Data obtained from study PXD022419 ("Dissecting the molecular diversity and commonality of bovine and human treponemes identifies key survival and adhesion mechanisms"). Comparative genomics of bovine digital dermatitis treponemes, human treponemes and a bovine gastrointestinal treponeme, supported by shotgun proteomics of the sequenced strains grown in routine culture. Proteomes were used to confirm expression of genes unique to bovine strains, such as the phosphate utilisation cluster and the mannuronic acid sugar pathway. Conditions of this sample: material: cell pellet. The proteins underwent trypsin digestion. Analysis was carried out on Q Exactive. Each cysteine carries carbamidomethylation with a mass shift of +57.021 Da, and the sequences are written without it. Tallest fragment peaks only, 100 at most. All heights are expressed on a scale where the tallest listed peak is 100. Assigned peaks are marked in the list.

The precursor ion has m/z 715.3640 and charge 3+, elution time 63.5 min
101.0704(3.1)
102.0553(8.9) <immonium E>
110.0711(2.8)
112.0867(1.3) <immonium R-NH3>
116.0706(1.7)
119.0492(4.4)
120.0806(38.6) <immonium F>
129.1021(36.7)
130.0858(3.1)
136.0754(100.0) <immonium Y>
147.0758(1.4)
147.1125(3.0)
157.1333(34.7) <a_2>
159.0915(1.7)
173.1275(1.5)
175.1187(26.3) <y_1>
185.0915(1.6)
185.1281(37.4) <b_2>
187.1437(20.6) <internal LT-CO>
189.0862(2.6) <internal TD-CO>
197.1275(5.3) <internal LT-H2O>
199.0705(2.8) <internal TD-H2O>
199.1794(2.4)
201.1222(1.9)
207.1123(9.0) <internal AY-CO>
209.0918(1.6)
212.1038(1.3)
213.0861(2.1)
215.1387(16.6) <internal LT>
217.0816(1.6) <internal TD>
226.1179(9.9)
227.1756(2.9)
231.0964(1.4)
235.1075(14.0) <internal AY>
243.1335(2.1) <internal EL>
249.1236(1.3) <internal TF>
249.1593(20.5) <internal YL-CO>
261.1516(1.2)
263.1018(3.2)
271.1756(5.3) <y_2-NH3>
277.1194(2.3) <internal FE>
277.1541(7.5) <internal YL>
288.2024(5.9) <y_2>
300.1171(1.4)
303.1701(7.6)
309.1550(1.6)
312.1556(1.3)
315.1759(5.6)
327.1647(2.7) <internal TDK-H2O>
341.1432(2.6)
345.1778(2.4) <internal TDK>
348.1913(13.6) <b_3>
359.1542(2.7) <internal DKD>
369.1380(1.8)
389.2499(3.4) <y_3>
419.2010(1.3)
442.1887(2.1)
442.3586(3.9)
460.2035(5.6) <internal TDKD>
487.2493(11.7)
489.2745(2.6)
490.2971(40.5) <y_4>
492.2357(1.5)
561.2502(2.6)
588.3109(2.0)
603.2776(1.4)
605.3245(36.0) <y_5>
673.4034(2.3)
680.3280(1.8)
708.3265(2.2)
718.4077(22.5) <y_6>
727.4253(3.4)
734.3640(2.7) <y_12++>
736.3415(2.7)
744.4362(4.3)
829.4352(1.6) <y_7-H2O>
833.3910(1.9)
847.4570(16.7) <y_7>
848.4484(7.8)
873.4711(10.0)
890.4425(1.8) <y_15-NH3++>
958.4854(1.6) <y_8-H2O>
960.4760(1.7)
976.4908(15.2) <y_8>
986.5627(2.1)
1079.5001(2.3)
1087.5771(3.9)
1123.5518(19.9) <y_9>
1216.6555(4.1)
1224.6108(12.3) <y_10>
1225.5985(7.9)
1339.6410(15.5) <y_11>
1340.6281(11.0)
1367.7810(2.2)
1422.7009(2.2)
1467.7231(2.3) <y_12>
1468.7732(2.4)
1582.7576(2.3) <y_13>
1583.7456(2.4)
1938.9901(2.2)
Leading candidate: IAYLTDKDTFEELDTTLR
Match probability: 0.99
Modified residues: none
Calculated mass: 2143.0685 Da
Matched intensity: 73%
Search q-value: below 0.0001
Measured neutral mass: 2143.070 Da
Order not shown by the fragments: I1-A2, L4-T5